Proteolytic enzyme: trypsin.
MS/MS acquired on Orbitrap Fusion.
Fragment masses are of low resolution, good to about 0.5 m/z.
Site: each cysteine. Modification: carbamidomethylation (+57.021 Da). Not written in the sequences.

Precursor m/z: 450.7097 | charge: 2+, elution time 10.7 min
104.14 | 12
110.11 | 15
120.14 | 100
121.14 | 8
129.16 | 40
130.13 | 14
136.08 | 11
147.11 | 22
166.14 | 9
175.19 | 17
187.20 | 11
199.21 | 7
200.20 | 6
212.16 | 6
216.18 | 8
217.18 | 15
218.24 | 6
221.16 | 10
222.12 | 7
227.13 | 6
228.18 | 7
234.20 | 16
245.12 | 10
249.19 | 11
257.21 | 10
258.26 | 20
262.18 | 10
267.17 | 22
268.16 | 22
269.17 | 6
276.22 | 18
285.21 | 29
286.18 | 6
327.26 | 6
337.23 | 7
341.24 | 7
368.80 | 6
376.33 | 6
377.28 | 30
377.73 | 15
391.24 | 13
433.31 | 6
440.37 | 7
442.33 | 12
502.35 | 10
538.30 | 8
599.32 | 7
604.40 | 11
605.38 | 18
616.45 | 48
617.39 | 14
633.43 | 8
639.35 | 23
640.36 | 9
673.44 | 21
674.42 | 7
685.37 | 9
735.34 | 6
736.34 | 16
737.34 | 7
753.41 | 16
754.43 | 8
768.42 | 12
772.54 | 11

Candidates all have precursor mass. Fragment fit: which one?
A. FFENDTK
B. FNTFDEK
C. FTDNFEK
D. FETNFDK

Select B (FNTFDEK). How many b and y ions does each candidate match? 5 for A, 9 for B, 7 for C and 7 for D.

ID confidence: 99%
Ions assigned: y1-H2O (129.16), y1 (147.11), a2 (234.20), b2-NH3 (245.12), b2 (262.18), y2 (276.22), y6^2 (377.28), y3 (391.24), y4 (538.30), y5 (639.35), y5 13C (640.36), y6-H2O (735.34), b6-H2O or y6-NH3 (736.34), y6 (753.41)